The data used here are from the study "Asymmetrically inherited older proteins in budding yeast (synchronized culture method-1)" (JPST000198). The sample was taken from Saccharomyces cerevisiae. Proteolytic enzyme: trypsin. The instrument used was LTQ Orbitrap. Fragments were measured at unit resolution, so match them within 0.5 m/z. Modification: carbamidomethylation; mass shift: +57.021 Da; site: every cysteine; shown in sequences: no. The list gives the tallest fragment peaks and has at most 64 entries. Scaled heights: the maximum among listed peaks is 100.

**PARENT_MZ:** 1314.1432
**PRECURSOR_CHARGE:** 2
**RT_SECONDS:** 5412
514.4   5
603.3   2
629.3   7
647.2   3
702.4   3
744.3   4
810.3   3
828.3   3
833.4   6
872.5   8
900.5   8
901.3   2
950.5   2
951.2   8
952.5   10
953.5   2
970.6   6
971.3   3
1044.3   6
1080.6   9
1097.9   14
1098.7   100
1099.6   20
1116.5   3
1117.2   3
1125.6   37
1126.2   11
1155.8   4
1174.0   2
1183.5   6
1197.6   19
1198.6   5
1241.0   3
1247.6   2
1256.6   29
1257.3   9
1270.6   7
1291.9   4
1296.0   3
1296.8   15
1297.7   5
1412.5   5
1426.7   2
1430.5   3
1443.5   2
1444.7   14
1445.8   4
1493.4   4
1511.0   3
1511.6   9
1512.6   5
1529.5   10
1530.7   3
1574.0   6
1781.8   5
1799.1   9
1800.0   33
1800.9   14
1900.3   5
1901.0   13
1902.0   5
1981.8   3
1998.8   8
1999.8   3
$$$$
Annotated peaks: 514.4 [y4], 629.3 [y5 +D], 744.3 [y6 +D], 1444.7 [y13], 1574.0 [y14 +E], 1800.0 [y16 +PE], 900.5 [y16++], 1901.0 [y17 +T], 951.2 [y17++], 1125.6 [y20++ +YSV], 1256.6 [y22++ +FD], 828.3 [b7], 1183.5 [b10 +PEE], 1998.8 [b18], 1426.7 [y13-H2O], 1781.8 [y16-H2O], 810.3 [b7-H2O], 1981.8 [b18-NH3], 1445.8 [y13 M+1], 1800.9 [y16 M+1], 1902.0 [y17 M+1], 1999.8 [b18 M+1]
Hits:
1) DFDYSVTPEEGALVPEK[Label:13C(6)]DDTFLK[Label:13C(6)] | 99%
Modifications: a heavy SILAC label on K17 and a heavy SILAC label on K23
Chemical formula: C106[13C]12H175N25O42
Calculated mass: 2626.2729 Da
Precursor mass error: -0.4 ppm
Share of listed intensity explained: 39%
Bonds covered: 9 of 22
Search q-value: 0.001
Protein's organism: Saccharomyces cerevisiae
Precursor neutral mass: 2626.272 Da